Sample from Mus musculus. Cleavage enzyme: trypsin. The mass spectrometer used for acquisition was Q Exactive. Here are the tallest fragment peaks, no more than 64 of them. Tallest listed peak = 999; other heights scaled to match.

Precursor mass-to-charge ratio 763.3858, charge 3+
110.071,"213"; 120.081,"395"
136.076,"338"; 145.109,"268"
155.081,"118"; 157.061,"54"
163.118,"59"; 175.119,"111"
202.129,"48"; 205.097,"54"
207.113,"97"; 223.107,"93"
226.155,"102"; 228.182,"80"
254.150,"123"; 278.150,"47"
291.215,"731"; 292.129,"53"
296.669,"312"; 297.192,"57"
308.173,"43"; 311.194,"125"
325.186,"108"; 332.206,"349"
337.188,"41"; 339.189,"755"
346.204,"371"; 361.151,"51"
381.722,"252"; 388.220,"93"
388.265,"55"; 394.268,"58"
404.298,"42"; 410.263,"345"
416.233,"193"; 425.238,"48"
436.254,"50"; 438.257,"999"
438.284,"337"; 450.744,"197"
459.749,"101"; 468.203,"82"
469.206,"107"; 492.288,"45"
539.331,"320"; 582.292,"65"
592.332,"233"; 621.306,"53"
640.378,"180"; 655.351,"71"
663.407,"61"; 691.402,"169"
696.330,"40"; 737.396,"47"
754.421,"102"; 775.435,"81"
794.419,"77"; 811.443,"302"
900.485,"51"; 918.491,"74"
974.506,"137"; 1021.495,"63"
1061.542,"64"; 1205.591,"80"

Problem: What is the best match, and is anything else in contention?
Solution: [+144.1021]-GHVPGVASSFGSSYGNTTFK[+144.1021], probability 99%

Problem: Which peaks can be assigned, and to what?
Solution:
b3 438.26
b2 339.19
y1 291.22
Imm-F 120.08
b6++ 346.20
a3 410.26
Imm-Y 136.08
y2 438.28
y3 539.33
b5++ 296.67
y6 811.44
whole tag 145.11
b7++ 381.72
b5 592.33
Imm-H 110.07
b8-H2O++ 416.23
y4 640.38
b6 691.40
y7 974.51
a2 311.19
int VPG 254.15
int PG 155.08
int PGVA 325.19
y5 754.42
b9-H2O++ 459.75
y10 1205.59
y6-NH3 794.42
b9-H2O 918.49
y8 1061.54
a6 663.41
int FG 205.10
int SFG 292.13
b8++ 425.24
b1 202.13
y5-NH3 737.40